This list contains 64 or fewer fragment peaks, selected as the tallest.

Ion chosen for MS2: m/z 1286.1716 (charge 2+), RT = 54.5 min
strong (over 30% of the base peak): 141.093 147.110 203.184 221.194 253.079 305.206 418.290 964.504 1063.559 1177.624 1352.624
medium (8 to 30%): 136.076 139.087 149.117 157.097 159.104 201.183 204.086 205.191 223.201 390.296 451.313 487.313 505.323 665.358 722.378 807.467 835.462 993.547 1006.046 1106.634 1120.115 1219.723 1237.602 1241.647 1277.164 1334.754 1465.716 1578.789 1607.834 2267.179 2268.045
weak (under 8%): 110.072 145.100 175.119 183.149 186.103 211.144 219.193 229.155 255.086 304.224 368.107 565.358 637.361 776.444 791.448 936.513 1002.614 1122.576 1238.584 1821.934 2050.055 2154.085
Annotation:
993.547 y_6
1106.634 y_7 +I
1219.723 y_8 +L
1334.754 y_9 +D
1607.834 y_12 +GTD
418.290 b_1 +(+304.21)-L
505.323 b_2 +S
665.358 b_3 +C(+57.02)
722.378 b_4 +G
835.462 b_5 +L
964.504 b_6 +E
1122.576 b_8 +GT
1237.602 b_9 +D
1352.624 b_10 +D
1465.716 b_11 +L
1578.789 b_12 +I
1006.046 b_13^2+ +K(+304.21)
1063.559 b_14^2+ +D
1120.115 b_15^2+ +L
1177.624 b_16^2+ +D
1241.647 b_17^2+ +Q
487.313 b_2-18
390.296 a_1
637.361 a_3
807.467 a_5
936.513 a_6
1277.164 prec-18^2+
776.444 internal K(+304.21)DLD
Putative peptide: (+304.21)-LSC(+57.02)GLEGTDDLIK(+304.21)DLDQA (very high, 99%)
Molecular formula: C95[13C]14H183N27[15N]2O39S | Theoretical neutral mass: 2570.3359 Da | Error: -2.8 ppm | Explained intensity: 48% | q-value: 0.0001 | Neutral mass: 2570.329 Da | Specificity: one end was not made by the enzyme | Order not fixed by the main ion series: G7-T8

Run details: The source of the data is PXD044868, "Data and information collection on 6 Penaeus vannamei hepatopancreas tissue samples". This one is from Penaeus vannamei. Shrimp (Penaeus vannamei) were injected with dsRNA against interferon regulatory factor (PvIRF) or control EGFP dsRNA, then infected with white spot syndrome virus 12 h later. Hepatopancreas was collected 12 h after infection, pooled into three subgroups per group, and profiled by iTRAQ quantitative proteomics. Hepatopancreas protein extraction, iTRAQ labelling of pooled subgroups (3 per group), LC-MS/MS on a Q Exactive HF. Conditions of this sample: material: hepatopancreas; treatment: white spot syndrome virus infection; time: 12 h post infection. The digest was prepared with trypsin. Data acquired on Q Exactive HF.